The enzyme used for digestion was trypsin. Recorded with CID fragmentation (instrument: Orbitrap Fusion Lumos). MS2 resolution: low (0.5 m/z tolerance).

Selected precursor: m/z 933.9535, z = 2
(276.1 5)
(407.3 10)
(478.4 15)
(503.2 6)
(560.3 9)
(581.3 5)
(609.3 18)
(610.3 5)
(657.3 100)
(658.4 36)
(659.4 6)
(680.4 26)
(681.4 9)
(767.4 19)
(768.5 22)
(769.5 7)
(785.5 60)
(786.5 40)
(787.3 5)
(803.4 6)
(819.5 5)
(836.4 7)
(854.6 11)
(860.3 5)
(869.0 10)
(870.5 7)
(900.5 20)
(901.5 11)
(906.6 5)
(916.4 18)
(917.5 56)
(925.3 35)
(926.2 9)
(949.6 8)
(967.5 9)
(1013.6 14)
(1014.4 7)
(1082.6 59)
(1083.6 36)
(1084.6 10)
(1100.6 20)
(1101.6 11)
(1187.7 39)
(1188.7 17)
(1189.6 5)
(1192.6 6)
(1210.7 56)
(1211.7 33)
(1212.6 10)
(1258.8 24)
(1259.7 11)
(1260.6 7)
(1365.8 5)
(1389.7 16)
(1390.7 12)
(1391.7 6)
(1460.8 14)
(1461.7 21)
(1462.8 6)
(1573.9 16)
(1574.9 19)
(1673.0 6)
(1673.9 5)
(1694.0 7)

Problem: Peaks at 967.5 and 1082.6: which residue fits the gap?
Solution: The distance between the peaks is 115.1, which fits the residue mass of aspartate (D), 115.0.

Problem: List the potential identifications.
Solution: HGVIAMASSLDQPGPC(cam)AR [very high, 99%]

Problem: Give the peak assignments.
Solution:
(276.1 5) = b3-H2O
(407.3 10) = b4
(478.4 15) = b5
(503.2 6) = y4
(560.3 9) = y5
(581.3 5) = a6
(609.3 18) = b6
(610.3 5) = b6 13C
(657.3 100) = y6
(658.4 36) = y6 13C
(659.4 6) = ?
(680.4 26) = b7
(681.4 9) = b7 13C
(767.4 19) = b8
(768.5 22) = y7-NH3
(769.5 7) = y7-NH3 13C
(785.5 60) = y7
(786.5 40) = ?
(787.3 5) = ?
(803.4 6) = ?
(819.5 5) = ?
(836.4 7) = b9-H2O
(854.6 11) = b9
(860.3 5) = ?
(869.0 10) = ?
(870.5 7) = ?
(900.5 20) = y8
(901.5 11) = y8 13C
(906.6 5) = ?
(916.4 18) = ?
(917.5 56) = ?
(925.3 35) = parent-H2O²⁺
(926.2 9) = ?
(949.6 8) = b10-H2O
(967.5 9) = b10
(1013.6 14) = y9
(1014.4 7) = y9 13C
(1082.6 59) = b11
(1083.6 36) = b11 13C
(1084.6 10) = ?
(1100.6 20) = y10
(1101.6 11) = y10 13C
(1187.7 39) = y11
(1188.7 17) = y11 13C
(1189.6 5) = ?
(1192.6 6) = b12-H2O
(1210.7 56) = b12
(1211.7 33) = b12 13C
(1212.6 10) = ?
(1258.8 24) = y12
(1259.7 11) = y12 13C
(1260.6 7) = ?
(1365.8 5) = ?
(1389.7 16) = y13
(1390.7 12) = y13 13C
(1391.7 6) = ?
(1460.8 14) = y14
(1461.7 21) = b15
(1462.8 6) = b15 13C
(1573.9 16) = y15
(1574.9 19) = y15 13C
(1673.0 6) = y16
(1673.9 5) = y16 13C
(1694.0 7) = ?

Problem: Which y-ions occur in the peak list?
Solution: y4, y5, y6, y7, y8, y9, y10, y11, y12, y13, y14, y15 and y16.